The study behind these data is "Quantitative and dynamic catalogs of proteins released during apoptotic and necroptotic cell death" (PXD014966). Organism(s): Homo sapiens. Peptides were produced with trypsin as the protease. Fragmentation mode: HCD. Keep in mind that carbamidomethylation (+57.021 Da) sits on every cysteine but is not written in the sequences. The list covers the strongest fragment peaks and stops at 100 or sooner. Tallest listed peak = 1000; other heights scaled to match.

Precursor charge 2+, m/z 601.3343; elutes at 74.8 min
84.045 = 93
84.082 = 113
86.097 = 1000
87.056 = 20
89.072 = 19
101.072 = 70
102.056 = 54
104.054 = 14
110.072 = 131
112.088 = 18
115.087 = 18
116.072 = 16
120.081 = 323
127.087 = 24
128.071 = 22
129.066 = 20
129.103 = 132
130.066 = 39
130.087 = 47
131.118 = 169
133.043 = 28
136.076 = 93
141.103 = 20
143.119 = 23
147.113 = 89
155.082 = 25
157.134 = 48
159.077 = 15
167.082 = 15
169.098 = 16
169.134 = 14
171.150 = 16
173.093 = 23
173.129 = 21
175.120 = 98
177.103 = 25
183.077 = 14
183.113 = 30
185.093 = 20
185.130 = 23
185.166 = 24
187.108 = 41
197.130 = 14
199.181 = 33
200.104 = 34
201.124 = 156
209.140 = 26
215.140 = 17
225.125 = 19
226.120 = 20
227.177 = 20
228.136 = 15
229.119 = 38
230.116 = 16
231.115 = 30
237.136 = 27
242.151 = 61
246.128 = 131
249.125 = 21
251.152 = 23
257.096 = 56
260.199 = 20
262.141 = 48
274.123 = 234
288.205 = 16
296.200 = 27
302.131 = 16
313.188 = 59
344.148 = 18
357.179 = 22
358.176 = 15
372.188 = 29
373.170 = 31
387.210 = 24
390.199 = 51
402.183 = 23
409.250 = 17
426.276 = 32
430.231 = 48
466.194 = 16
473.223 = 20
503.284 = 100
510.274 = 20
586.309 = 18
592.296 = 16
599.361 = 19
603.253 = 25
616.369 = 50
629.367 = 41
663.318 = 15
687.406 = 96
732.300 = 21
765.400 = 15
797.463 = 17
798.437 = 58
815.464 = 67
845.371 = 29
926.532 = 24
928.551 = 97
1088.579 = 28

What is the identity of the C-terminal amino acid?
Lysine, i.e. K.

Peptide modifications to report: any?
None to report.

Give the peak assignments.
147.113 (y1); 262.141 (y2); 390.199 (y3); 503.284 (y4); 616.369 (y5); 687.406 (y6); 815.464 (y7); 928.551 (y8); 1088.579 (y9); 274.123 (b2); 387.210 (b3); 586.309 (b5); 129.103 (y1-H2O); 130.087 (y1-NH3); 372.188 (y3-H2O); 373.170 (y3-NH3); 798.437 (y7-NH3); 246.128 (a2); 157.134 (internal AI-CO); 185.130 (internal AI); 199.181 (internal IL-CO); 200.104 (internal QA); 227.177 (internal IL); 242.151 (internal IQ); 313.188 (internal IQA); 357.179 (internal LQD); 402.183 (internal CIQ); 426.276 (internal IQAI); 84.045 (immonium Q-NH3); 84.082 (immonium K-NH3); 86.097 (immonium L/I); 101.072 (immonium Q); 133.043 (immonium C(cam))

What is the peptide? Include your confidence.
ICIQAILQDK 99%

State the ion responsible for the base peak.
m/z: 86.097 | Ion: immonium L/I | Description: the immonium ion of leucine or isoleucine

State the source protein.
Transmembrane protein 214 (TMEM214, Q6NUQ4), residues 221 to 230.

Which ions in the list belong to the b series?
b2, b3 and b5.

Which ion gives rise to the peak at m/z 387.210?
The ion b3 accounts for m/z 387.210: the first 3 residues (ICI), charge 1+.